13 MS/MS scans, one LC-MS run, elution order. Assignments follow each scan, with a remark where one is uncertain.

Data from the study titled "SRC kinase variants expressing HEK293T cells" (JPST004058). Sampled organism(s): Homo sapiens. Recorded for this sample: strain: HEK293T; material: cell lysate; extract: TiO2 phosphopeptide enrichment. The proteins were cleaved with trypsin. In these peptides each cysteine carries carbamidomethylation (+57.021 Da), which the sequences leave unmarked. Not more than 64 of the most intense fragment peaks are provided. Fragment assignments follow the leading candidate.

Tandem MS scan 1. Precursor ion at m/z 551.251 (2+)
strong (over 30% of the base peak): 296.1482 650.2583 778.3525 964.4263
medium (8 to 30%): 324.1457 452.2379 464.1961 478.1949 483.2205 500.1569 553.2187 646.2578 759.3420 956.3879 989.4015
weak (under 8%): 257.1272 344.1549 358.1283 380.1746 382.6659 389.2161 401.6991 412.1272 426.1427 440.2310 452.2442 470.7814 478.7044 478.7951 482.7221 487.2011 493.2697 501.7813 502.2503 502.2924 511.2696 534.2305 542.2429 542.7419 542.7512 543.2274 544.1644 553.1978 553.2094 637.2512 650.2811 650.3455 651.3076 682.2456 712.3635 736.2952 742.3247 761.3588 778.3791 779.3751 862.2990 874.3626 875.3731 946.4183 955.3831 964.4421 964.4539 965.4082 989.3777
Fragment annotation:
y3 +YY(+79.97)K 553.2094
y4 +P 650.2583
y5 +K 778.3525
y6 +W 964.4263
y6^2 482.7221
b2 +HW 324.1457
b3 +K 452.2379
b5 +PY 712.3635
b6 +Y(+79.97) 955.3831
b6^2 478.1949
a2 296.1482
precursor-18^2 542.2429
precursor-17^2 542.7419
internal KPY 389.2161
Putative peptide: HWKPYY(+79.97)K (prob. 95%); alternatively HWKPY(+79.97)YK (prob. 5%)
Chemical formula: C52H69N12O13P
Share of listed intensity explained: 51%
From protein: Protein HEXIM1 (HEXIM1, O94992)
Residues: 163-169
Protein's organism: Homo sapiens
Observed mass: 1100.487 Da

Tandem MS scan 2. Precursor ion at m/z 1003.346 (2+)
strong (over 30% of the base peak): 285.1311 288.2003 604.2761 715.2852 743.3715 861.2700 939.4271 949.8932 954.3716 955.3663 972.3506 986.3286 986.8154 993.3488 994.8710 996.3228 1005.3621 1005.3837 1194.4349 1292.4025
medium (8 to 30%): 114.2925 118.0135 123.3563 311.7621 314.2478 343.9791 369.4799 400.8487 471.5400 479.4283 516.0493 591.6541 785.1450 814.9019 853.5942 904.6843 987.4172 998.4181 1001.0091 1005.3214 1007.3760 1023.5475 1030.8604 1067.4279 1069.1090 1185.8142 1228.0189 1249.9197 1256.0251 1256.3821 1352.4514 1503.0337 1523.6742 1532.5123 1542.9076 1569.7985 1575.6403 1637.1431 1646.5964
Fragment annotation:
y2 +LR 288.2003
y8 1292.4025
y12^2 861.2700
b2 +FH 285.1311
precursor-98^2 954.3716
Putative peptide: FHGDQECY(+79.97)Y(+79.97)QDDLR (prob. 60%); alternatively anything else (prob. 40%)
Observed mass: 2004.677 Da

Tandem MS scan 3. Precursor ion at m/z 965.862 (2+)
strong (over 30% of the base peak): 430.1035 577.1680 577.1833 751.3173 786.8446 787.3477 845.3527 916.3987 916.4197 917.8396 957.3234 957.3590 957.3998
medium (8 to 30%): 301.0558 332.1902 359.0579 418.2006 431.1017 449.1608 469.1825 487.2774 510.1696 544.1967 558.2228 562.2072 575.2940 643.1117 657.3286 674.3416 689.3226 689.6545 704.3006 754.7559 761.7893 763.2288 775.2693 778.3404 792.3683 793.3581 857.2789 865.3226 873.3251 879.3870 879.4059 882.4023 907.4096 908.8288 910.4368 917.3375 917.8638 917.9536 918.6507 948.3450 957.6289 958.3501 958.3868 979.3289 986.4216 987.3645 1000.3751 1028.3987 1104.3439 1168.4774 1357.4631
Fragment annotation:
y3 +ENR 418.2006
y7 792.3683
y8 +S 879.4059
y11 +DSS 1168.4774
y14^2 +FGE 751.3173
y15^2 +A 786.8446
b2 +Y(+79.97)D 359.0579
b3 +A 430.1035
b4 +F 577.1680
b6 +GE 763.2288
y6-64 657.3286
y6-17 704.3006
precursor-17^2 957.3590
y15^2 iso1 787.3477
Putative peptide: Y(+79.97)DAFGEDSSSAM(+15.99)GVENR (prob. 90%)
Chemical formula: C75H112N21O35PS
Share of listed intensity explained: 31%
From protein: Nucleolar protein 58 (NOP58, Q9Y2X3)
Residues: 372-388
Protein's organism: Homo sapiens
Observed mass: 1929.709 Da

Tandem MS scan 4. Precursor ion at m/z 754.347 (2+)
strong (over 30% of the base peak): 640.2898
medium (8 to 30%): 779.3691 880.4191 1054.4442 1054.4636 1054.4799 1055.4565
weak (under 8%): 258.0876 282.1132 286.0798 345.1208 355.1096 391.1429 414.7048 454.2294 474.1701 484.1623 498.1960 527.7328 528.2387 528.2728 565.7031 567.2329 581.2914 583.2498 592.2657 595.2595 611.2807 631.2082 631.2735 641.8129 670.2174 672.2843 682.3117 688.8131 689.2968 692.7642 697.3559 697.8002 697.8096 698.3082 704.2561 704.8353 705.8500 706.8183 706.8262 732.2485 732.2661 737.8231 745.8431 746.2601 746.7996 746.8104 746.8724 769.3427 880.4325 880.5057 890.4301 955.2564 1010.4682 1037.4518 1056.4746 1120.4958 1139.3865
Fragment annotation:
y8 1054.4636
y8^2 527.7328
y10^2 +PQ 640.2898
y11^2 +D 697.8002
b4 454.2294
y9-17^2 583.2498
y10-18^2 631.2735
y11-17^2 689.2968
b11-18^2 672.2843
precursor-17^2 745.8431
y8^2 iso1 528.2387
y11^2 iso1 698.3082
Putative peptide: IDPQPTSLEHY(+79.97)K (prob. 85%); alternatively anything else (prob. 15%)
Chemical formula: C64H99N16O24P
Share of listed intensity explained: 41%
From protein: Zinc finger homeobox protein 4 (ZFHX4, Q86UP3)
Residues: 2163-2174
Protein's organism: Homo sapiens
Observed mass: 1506.679 Da

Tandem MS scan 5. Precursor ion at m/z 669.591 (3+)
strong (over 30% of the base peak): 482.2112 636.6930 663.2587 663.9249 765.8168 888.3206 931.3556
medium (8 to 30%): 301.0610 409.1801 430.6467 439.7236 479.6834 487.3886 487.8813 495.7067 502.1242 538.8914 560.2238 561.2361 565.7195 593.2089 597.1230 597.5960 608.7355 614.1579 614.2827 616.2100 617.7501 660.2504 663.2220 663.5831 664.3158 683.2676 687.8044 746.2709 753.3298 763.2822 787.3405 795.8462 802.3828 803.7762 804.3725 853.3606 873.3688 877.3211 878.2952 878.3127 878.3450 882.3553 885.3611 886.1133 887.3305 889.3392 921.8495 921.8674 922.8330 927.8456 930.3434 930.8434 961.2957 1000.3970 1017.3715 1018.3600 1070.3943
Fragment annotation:
y6 888.3206
y7 +E 1017.3715
y8^2 +L 565.7195
y13^2 930.3434
b5 763.2822
b6 +N 877.3211
b7^2 +L 495.7067
b8^2 +E 560.2238
b9^2 +D 617.7501
b11^2 +EY(+79.97) 803.7762
y12-17^2 878.3127
y13-17^2 921.8495
b6-17^2 430.6467
b9-18^2 608.7355
precursor-18^3 663.5831
precursor-17^3 663.9249
internal EY(+79.97)E 502.1242
internal SY(+79.97)RE 616.2100
y13^2 iso1 930.8434
Putative peptide: FSY(+79.97)RENLEDEY(+79.97)EPR (prob. 98%)
Chemical formula: C81H117N21O35P2
Share of listed intensity explained: 33%
From protein: DNA primase large subunit (PRIM2, P49643)
Residues: 83-96
Protein's organism: Homo sapiens
Observed mass: 2005.751 Da

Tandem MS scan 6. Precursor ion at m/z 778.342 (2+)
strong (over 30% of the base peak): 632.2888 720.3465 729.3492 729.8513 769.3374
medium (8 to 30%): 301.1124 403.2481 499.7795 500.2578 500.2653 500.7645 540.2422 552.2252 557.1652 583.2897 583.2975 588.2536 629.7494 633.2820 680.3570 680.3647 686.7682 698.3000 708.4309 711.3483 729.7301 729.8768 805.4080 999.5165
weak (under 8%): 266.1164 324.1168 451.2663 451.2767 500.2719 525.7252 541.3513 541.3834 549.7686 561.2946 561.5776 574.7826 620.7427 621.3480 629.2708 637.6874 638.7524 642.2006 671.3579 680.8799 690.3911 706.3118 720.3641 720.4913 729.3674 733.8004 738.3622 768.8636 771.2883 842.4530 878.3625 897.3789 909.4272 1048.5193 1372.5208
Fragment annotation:
y4 541.3513
y6 +PS(+79.97) 805.4080
y8 +PP 999.5165
y8^2 500.2578
y10^2 +PS(+79.97) 632.2888
b4 557.1652
y8-98^2 451.2767
y10-98^2 583.2975
precursor-98^2 729.3492
precursor-18^2 769.3374
precursor-98^2 iso1 729.8513
Putative peptide: EYPS(+79.97)PPPS(+79.97)PLRR (prob. 90%)
Chemical formula: C63H100N18O24P2
Share of listed intensity explained: 42%
From protein: Protein TANC2 (TANC2, Q9HCD6)
Residues: 1527-1538
Protein's organism: Homo sapiens
Observed mass: 1554.669 Da

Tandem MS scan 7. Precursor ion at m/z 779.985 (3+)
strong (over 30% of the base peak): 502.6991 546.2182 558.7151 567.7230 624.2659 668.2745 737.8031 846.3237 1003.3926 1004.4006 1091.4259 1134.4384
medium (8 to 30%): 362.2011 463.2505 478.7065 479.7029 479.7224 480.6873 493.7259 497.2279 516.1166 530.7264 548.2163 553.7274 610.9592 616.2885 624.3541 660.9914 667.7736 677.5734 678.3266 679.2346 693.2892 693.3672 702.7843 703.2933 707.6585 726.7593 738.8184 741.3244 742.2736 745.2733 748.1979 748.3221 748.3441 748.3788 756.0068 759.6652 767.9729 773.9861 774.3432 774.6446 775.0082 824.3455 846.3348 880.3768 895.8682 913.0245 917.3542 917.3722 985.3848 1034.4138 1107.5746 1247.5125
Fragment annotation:
y4 362.2011
y5 +T 463.2505
y7 +S(+79.97)D 745.2733
y8 +T 846.3237
y9 +A 917.3542
y10 +S 1004.4006
y10^2 502.6991
y11 +S 1091.4259
y11^2 546.2182
y13^2 +MI 668.2745
b9 1003.3926
b10 +M 1134.4384
b10^2 567.7230
b11 +I 1247.5125
b11^2 624.2659
b12^2 +S 667.7736
y8-98 748.3441
y11-98^2 497.2279
y14-17^2 703.2933
b9-18 985.3848
b10-18^2 558.7151
b13-17^2 702.7843
b14-18^2 737.8031
precursor-18^3 773.9861
Putative peptide: RDDIEDGDSMISSATS(+79.97)DTGSAK (prob. 85%); alternatively anything else (prob. 15%)
Chemical formula: C87H145N26O45PS
Share of listed intensity explained: 65%
From protein: Protein polybromo-1 (PBRM1, Q86U86)
Residues: 490-511
Protein's organism: Homo sapiens
Observed mass: 2336.933 Da

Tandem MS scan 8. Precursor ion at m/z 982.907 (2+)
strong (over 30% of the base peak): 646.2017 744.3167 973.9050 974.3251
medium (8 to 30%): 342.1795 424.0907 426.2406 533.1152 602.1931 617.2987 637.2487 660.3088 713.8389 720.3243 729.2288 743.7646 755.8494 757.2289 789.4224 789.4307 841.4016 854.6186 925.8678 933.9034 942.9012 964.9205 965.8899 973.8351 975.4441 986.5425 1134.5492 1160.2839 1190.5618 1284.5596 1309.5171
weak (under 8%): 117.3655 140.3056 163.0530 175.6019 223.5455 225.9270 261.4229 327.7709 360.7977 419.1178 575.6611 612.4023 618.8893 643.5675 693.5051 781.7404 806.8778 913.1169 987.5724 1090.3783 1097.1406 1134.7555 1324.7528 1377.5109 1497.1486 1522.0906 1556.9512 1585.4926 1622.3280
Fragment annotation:
y4 426.2406
y7 +SLY 789.4224
y11 1190.5618
y12^2 +E 660.3088
b3 +ECY(+79.97) 533.1152
b4 +L 646.2017
b5-18 757.2289
precursor-98^2 933.9034
precursor-18^2 973.9050
Putative peptide: ECY(+79.97)LEGDQTSLYHAAK (prob. 90%)
Chemical formula: C81H122N21O32PS
Share of listed intensity explained: 28%
From protein: Vacuolar protein sorting-associated protein 33A (VPS33A, Q96AX1)
Residues: 162-177
Protein's organism: Homo sapiens
Observed mass: 1963.799 Da

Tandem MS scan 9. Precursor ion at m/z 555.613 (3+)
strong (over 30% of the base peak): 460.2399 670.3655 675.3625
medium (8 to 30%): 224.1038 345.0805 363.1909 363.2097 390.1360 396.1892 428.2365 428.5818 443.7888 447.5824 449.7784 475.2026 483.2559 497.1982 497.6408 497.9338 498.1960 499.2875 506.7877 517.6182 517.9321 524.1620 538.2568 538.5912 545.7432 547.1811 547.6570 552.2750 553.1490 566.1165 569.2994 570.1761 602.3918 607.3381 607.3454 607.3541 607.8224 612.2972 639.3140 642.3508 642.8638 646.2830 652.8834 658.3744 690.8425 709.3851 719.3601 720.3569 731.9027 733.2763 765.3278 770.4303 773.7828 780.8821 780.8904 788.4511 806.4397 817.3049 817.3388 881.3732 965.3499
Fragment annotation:
y3 +ESK 363.1909
y4 +P 460.2399
y6 +SK 675.3625
y7 +I 788.4511
y11^2 607.3454
y12^2 +S(+79.97) 690.8425
y13^2 +G 719.3601
y7-18 770.4303
y9-18^2 499.2875
y13-98^2 670.3655
b6-98 552.2750
Putative peptide: NLGS(+79.97)PTQVISKPESK (prob. 98%)
Chemical formula: C68H118N19O27P
Share of listed intensity explained: 29%
From protein: TERF1-interacting nuclear factor 2 (TINF2, Q9BSI4)
Residues: 292-306
Protein's organism: Homo sapiens
Observed mass: 1663.817 Da

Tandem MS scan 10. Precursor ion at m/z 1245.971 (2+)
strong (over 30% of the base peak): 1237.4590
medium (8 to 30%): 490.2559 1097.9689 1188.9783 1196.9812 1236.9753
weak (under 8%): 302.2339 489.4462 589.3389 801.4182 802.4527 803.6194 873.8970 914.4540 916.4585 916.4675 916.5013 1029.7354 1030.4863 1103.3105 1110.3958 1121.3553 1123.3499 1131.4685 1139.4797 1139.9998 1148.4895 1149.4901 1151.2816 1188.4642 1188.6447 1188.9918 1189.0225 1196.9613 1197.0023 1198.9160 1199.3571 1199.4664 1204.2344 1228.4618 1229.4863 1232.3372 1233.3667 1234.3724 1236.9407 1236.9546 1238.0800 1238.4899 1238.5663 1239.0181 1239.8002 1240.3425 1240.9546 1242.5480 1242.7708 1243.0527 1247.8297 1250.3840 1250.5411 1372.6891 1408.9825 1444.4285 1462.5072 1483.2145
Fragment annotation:
y4 490.2559
y5 +V 589.3389
y7 +PD 801.4182
y9 +DN 1030.4863
y11 +PD 1242.5480
b8-17 1103.3105
b9-17 1232.3372
b11-17 1444.4285
precursor-98^2 1196.9812
precursor-18^2 1236.9753
precursor-17^2 1237.4590
Putative peptide: QHY(+79.97)LS(+79.97)SEDEPDDNPDVLDSR (prob. 45%); alternatively QHY(+79.97)LSS(+79.97)EDEPDDNPDVLDSR (prob. 45%); alternatively anything else (prob. 10%)
From protein: Biorientation of chromosomes in cell division protein 1-like 1 (BOD1L1, Q8NFC6)
Residues: 2775-2794
Protein's organism: Homo sapiens
Observed mass: 2489.927 Da

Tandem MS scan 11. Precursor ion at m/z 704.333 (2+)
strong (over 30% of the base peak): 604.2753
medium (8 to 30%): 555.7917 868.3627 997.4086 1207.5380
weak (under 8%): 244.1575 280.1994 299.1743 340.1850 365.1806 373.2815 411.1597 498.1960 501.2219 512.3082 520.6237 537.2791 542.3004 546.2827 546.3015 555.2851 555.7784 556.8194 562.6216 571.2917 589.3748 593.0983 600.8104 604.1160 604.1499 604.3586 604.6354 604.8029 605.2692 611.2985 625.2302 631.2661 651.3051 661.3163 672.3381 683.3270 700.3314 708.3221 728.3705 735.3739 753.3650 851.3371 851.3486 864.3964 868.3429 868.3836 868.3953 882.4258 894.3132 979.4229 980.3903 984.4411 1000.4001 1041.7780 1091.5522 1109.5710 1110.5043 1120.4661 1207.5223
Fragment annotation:
y3 +S(+79.97)PK 411.1597
y4 +S 498.1960
y6 +PL 708.3221
y7 +C 868.3627
y8 +E 997.4086
y9 +L 1110.5043
y10 +P 1207.5380
y10^2 604.2753
b6 700.3314
y7-17 851.3371
y8-17 980.3903
y10-98 1109.5710
y10-98^2 555.2851
a6 672.3381
internal PLE 340.1850
Putative peptide: SIPLECPLSS(+79.97)PK (prob. 90%); alternatively SIPLECPLS(+79.97)SPK (prob. 5%)
Chemical formula: C58H99N14O22PS
Share of listed intensity explained: 55%
From protein: A-kinase anchor protein 1, mitochondrial (AKAP1, Q92667)
Residues: 142-153
Protein's organism: Homo sapiens
Observed mass: 1406.651 Da

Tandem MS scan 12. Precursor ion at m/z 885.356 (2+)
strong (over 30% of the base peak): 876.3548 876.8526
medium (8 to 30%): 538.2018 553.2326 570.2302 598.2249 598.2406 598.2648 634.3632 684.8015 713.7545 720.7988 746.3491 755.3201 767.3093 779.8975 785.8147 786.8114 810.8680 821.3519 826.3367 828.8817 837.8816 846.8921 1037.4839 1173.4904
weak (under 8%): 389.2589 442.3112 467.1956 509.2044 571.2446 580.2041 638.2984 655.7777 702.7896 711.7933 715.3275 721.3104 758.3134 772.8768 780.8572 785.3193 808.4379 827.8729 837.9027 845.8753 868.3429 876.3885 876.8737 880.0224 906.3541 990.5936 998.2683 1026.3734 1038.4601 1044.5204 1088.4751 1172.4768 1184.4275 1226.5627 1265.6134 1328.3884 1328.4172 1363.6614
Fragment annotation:
y4 442.3112
y8 1172.4768
y11^2 +MEH 785.3193
b5 598.2249
b9 1328.4172
precursor-18^2 876.3548
precursor-17^2 876.8526
y11^2 iso1 785.8147
Putative peptide: EAMEHPY(+79.97)FY(+79.97)PVVK (prob. 85%); alternatively anything else (prob. 15%)
Chemical formula: C77H110N16O26P2S
Share of listed intensity explained: 35%
From protein: Casein kinase II subunit alpha' (CSNK2A2, P19784)
Residues: 318-330
Protein's organism: Homo sapiens
Observed mass: 1768.697 Da

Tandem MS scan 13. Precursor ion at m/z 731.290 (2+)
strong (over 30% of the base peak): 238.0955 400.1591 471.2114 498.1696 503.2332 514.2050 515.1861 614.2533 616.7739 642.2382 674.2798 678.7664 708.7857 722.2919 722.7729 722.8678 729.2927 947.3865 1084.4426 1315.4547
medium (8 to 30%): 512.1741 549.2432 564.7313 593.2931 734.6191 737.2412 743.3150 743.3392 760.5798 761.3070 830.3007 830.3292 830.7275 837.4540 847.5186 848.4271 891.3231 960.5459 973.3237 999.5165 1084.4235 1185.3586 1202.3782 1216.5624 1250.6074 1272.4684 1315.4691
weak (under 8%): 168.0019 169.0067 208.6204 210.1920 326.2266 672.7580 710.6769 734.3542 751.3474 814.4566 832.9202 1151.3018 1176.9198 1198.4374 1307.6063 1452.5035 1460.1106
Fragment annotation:
y5 761.3070
y6 +W 947.3865
y7 +H 1084.4426
b4 515.1861
b6 +WE 830.3007
b8 +EY(+79.97) 1202.3782
b9 +L 1315.4691
y4-18 614.2533
precursor-17^2 722.7729
internal DFH 400.1591
internal FHW 471.2114
Putative peptide: DDFHWEEY(+79.97)LK (prob. 99%)
Chemical formula: C65H85N14O23P
Share of listed intensity explained: 30%
From protein: Sex comb on midleg-like protein 2 (SCML2, Q9UQR0)
Residues: 31-40
Protein's organism: Homo sapiens
Observed mass: 1460.565 Da